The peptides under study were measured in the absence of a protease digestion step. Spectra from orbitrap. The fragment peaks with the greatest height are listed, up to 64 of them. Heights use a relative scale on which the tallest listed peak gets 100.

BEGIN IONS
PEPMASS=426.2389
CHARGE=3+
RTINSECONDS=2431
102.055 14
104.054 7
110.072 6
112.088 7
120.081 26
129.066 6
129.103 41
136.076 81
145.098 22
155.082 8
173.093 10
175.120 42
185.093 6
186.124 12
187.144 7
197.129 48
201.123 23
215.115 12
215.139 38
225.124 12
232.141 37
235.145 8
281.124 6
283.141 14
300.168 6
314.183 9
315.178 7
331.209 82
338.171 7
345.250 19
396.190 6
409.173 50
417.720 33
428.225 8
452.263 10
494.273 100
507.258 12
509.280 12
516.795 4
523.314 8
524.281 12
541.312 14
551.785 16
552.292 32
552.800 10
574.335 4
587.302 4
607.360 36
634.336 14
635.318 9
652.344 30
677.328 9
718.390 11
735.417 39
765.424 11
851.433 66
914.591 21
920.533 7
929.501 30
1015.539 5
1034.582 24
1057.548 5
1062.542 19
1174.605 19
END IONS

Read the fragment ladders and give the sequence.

The 3+ precursor ion, m/z 426.2389, has neutral mass 1275.695 Da.

From a start of water plus a proton (19.018), the y ions read from the C-terminal end:
y1 175.120: +156.102 = R
y2 232.141: +57.021 = G
y3 331.209: +99.068 = V
y4 494.273: +163.064 = Y
y5 607.360: +113.087 = L/I
y6 735.417: +128.057 = Q
y8 920.533: +185.116 = a mass that would fit G + K
y9 1034.582: +114.049 = N
From the end of the y ladder to the whole peptide (MH+): 242.12 = a mass that would fit E + L/I, or K + N, or N + Q

What the steps support is <242.12>N<185.116>QLYVGR; they leave the rest open. L = Leu or Ile.

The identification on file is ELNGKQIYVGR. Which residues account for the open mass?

Gap 242.12 -> EL (242.127)
Gap 185.116 -> GK (185.116)
Total: 1275.694 Da calculated, 1275.695 Da from the precursor.

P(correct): 99%
Assignments:
- 102.055: a1
- 112.088: R-NH3 immonium
- 136.076: Y immonium
- 175.120: y1
- 186.124: int GK
- 215.115: y2-NH3
- 215.139: a2
- 225.124: b2-H2O
- 232.141: y2
- 300.168: int NGK
- 314.183: y3-NH3
- 331.209: y3
- 396.190: b4-H2O
- 428.225: int NGKQ
- 452.263: y8-NH3 2+
- 494.273: y4
- 509.280: y9-NH3 2+
- 524.281: b5-H2O
- 574.335: y10 2+
- 607.360: y5
- 652.344: b6-H2O
- 718.390: y6-NH3
- 735.417: y6
- 765.424: b7-H2O
- 920.533: y8
- 1034.582: y9